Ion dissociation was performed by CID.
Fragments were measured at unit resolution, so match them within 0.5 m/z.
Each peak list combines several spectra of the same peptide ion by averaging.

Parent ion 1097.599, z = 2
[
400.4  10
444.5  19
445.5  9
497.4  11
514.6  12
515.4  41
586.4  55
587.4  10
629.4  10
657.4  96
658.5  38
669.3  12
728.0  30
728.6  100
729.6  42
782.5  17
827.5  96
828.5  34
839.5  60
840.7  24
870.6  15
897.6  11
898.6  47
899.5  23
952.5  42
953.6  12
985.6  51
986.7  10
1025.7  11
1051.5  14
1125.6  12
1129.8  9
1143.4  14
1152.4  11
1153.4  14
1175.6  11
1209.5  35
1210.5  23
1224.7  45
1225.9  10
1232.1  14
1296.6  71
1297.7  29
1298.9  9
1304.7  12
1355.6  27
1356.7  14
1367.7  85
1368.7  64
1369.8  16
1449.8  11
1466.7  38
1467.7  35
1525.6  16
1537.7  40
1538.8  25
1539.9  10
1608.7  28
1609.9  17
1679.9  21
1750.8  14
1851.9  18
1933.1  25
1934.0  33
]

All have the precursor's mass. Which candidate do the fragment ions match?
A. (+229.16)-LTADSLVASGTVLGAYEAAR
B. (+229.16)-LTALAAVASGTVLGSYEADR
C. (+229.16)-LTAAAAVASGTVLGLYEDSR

C ((+229.16)-LTAAAAVASGTVLGLYEDSR). Matches among the b and y ions: 7 for A, 6 for B and 27 for C.

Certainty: 99%
Ion assignments:
444.5	b2
497.4	b3-H2O
515.4	b3
586.4	b4
587.4	b4 13C
629.4	a5
657.4	b5
658.5	b5 13C
669.3	y5
728.6	b6
729.6	b6 13C
782.5	y6
827.5	b7
828.5	b7 13C
839.5	y7
870.6	a8
898.6	b8
899.5	b8 13C
952.5	y8
953.6	y8 13C
985.6	b9
986.7	b9 13C
1051.5	y9
1125.6	b11-H2O
1152.4	y10
1209.5	y11
1210.5	y11 13C
1224.7	b12-H2O
1296.6	y12
1297.7	y12 13C
1355.6	b13
1356.7	b13 13C
1367.7	y13
1368.7	y13 13C
1449.8	y14-NH3
1466.7	y14
1467.7	y14 13C
1537.7	y15
1538.8	y15 13C
1608.7	y16
1609.9	y16 13C
1679.9	y17
1750.8	y18
1851.9	y19
1933.1	b18
1934.0	b18 13C